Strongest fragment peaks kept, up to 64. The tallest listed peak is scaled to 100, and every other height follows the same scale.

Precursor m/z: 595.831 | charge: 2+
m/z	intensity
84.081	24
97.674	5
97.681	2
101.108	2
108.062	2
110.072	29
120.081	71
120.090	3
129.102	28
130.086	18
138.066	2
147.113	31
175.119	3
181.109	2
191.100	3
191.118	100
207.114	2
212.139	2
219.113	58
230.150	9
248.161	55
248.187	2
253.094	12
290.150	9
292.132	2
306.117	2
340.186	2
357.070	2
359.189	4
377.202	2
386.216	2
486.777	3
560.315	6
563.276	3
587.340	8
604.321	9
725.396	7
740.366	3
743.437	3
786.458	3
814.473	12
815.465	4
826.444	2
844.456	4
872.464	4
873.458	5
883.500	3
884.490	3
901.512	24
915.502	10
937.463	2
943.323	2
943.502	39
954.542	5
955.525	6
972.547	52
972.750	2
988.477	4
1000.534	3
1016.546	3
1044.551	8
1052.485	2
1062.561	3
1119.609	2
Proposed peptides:
#1 AFASARPLETK | 0.99
Modified residues: none
Formula: C53H87N15O16
Monoisotopic mass: 1189.6455 Da
Cleavages seen: 8 of 10
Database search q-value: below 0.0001
Protein: Uncharacterized protein (LtaPh_3658400, A0A640L1K6)
Protein positions: 233-243
Neutral mass: 1189.647 Da
Residues whose order the peaks leave open: S4-A5, P7-L8
Assignments:
84.081 immonium K-NH3
101.108 immonium K
120.081 immonium F
129.102 y1-H2O+
130.086 y1-NH3+
147.113 y1+
191.118 a2+
219.113 b2+
230.150 y2-H2O+
248.161 y2+
290.150 b3+
340.186 internal PLE
359.189 y3-H2O+
377.202 y3+
386.216 internal ASAR
486.777 y9++
560.315 y10++
587.340 y5+
604.321 b6+
743.437 y6+
883.500 y8-H2O+
884.490 y8-NH3+
901.512 y8+
915.502 a9+
943.502 b9+
954.542 y9-H2O+
955.525 y9-NH3+
972.547 y9+
1044.551 b10+
1119.609 y10+

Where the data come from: Organisms in this study: Leishmania tarentolae and Trypanosoma cruzi cruzi. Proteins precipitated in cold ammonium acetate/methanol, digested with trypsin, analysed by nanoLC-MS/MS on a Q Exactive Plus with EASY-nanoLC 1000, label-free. The protease here was trypsin. Fragmentation used: HCD.